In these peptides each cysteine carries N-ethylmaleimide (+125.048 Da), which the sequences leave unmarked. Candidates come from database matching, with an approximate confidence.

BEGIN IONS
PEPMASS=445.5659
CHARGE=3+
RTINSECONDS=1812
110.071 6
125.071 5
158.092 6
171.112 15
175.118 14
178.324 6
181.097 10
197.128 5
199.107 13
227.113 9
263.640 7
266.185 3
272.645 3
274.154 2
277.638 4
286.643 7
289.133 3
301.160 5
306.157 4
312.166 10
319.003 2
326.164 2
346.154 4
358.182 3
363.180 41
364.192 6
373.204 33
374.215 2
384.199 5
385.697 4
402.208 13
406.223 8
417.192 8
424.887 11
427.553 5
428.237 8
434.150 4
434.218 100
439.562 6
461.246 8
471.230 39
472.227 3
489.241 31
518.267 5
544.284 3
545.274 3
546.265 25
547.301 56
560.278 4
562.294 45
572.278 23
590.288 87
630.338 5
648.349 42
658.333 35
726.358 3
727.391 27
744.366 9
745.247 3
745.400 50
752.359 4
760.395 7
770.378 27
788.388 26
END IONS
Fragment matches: y4 at 434.218, b6 at 590.288, y5 at 547.301, y7 at 745.400, a6 at 562.294, y6 at 648.349, y3 at 363.180, b5-H2O at 471.230, y7++ at 373.204, b5 at 489.241, b8-H2O at 770.378, y7-H2O at 727.391, b8 at 788.388, b6-H2O at 572.278, int. TP-CO at 171.112, y1 at 175.118, b4 at 402.208, int. TP at 199.107, int. TP-H2O at 181.097, b2-NH3 at 227.113, a5 at 461.246, y4-NH3 at 417.192, b6-H2O++ at 286.643, a8 at 760.395, precursor-H2O+++ at 439.562, y1-NH3 at 158.092, y6-H2O at 630.338, b4-H2O at 384.199, b3 at 301.160, y3-NH3 at 346.154, b8-H2O++ at 385.697, y2 at 306.157, y2-NH3 at 289.133, a4 at 374.215, y5++ at 274.154
Shortlist:
- RSGTSTPTIAGMR 0.99
PTMs: none; Elemental formula: C53H95N19O19S; Error: -1.0 ppm; Share of listed intensity explained: 80%

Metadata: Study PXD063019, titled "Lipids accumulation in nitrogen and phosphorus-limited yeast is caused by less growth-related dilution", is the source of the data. Species in the dataset: Yarrowia lipolytica and Rhodotorula toruloides. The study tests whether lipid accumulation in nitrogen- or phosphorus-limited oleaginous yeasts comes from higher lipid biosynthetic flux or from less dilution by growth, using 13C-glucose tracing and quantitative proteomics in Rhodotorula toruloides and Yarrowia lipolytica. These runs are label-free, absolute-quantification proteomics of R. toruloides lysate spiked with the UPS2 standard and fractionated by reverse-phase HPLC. Sample details: strain: IFO0880; material: cells; method: label-free data-dependent acquisition, Orbitrap Fusion Lumos. Protease: trypsin. Precursor fragmentation: HCD.